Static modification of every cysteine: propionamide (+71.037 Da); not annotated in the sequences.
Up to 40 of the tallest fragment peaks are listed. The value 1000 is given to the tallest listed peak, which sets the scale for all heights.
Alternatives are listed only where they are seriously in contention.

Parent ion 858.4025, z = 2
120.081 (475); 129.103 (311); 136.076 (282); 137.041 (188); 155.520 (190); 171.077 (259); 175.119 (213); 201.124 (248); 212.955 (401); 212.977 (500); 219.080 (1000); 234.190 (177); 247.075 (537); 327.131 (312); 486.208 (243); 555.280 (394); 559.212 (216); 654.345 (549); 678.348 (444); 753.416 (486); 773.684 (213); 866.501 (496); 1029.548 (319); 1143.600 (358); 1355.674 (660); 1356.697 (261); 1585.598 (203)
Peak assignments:
y1-H2O+: 129.103
imm(Y): 136.076
a2+: 219.080
b2+: 247.075
internal-NPD: 327.131
y5+: 555.280
y6+: 654.345
y12++: 678.348
y7+: 753.416
y8+: 866.501
y9+: 1029.548
y10+: 1143.600
y12+: 1355.674
ID: DMNPDNYLVVSASYK (prob. 99%)
Mods: none
Chemical formula: C75H114N18O26S
Monoisotopic mass: 1714.7872 Da
Intensity explained: 62%

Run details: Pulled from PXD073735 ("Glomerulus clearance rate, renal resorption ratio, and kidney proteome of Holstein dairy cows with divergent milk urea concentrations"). The sample was taken from Bos taurus. Sample details: strain: German Holstein; material: kidney cortex and medulla; medium: total mixed ration, 15% crude protein. The peptides result from digestion with trypsin. Acquisition instrument: Q Exactive HF.